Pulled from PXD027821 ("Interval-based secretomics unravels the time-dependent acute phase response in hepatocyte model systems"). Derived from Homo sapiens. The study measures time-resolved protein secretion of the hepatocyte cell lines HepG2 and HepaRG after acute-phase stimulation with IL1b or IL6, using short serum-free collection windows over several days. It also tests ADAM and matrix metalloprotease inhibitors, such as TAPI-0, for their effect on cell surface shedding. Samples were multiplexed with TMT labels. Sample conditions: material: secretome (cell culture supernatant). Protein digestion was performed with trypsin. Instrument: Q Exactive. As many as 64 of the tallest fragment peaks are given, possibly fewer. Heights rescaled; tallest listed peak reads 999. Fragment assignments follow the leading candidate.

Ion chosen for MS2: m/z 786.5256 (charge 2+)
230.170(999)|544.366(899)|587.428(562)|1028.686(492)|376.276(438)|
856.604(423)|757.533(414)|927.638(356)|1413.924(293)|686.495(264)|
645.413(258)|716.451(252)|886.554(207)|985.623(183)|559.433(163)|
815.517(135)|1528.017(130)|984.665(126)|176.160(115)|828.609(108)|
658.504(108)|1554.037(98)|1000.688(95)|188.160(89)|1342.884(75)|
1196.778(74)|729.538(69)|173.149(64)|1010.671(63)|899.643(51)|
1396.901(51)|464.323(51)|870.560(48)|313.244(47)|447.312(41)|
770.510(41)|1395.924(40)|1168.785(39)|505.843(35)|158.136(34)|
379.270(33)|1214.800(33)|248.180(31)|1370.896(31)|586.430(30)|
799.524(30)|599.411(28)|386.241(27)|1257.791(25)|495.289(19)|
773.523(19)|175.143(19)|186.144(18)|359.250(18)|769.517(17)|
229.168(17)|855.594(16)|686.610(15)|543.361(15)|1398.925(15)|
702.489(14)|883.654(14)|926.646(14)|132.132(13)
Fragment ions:
230.170	cleaved tag
544.366	y3
587.428	b1
1028.686	b6
376.276	y1
856.604	b4
757.533	b3
927.638	b5
686.495	b2
645.413	y4
716.451	y5
886.554	y7
985.623	y8
559.433	a1
815.517	y6
828.609	a4
658.504	a2
1000.688	a6
1196.778	b8
729.538	a3
1010.671	b6-H2O
899.643	a5
464.323	b5²⁺
447.312	y2
1168.785	a8
505.843	b6-H2O²⁺
359.250	y1-NH3
Hits:
  [+229.1629]-K[+229.1629]VAVATPAK[+229.1629]	0.99
Mods: a TMT 6/10/11-plex tag on the N-terminus, a TMT 6/10/11-plex tag on K1 and a TMT 6/10/11-plex tag on K9
Formula: C64[13C]12H133N14[15N]3O17
Theoretical neutral mass: 1571.0379 Da
Matched intensity: 80%
Bond coverage: 8 of 8
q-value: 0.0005
Protein's organism: Homo sapiens
Neutral mass: 1571.037 Da
Residues whose order the peaks leave open: none